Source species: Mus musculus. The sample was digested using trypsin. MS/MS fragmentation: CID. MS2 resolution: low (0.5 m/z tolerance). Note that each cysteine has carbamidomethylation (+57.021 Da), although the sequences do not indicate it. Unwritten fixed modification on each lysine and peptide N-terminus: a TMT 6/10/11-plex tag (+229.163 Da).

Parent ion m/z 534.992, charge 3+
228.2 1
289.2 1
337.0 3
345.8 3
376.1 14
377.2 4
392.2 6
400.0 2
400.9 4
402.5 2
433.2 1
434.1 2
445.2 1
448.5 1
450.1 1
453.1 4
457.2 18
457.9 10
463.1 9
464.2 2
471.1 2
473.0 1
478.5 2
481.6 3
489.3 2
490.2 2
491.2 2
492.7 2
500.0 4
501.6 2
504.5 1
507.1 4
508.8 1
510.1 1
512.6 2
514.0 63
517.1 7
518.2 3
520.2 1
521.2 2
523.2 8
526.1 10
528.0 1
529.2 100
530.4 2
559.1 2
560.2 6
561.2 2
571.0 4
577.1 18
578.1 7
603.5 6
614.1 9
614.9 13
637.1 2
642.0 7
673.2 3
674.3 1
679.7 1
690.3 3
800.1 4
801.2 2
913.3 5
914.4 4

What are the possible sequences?
ALWEALLNSK
Confidence: 95%
Other contenders: -

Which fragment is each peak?
376.1 = y1, 463.1 = y2, 577.1 = y3, 690.3 = y4, 913.3 = b6, 457.2 = b6 2+, 514.0 = b7 2+, 614.1 = b9 2+, 560.2 = y3-NH3, 529.2 = precursor-H2O 3+, 377.2 = y1 13C, 464.2 = y2 13C, 561.2 = y3-NH3 13C, 578.1 = y3 13C

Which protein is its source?
Sec1 family domain-containing protein 2 (Scfd2, Q8BTY8), residues 342 to 351.

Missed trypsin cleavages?
No missed sites.

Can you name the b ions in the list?
b6, b7 and b9.

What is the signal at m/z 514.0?
The peak at m/z 514.0 comes from b7 2+, that is, the first 7 residues (ALWEALL), charge 2+.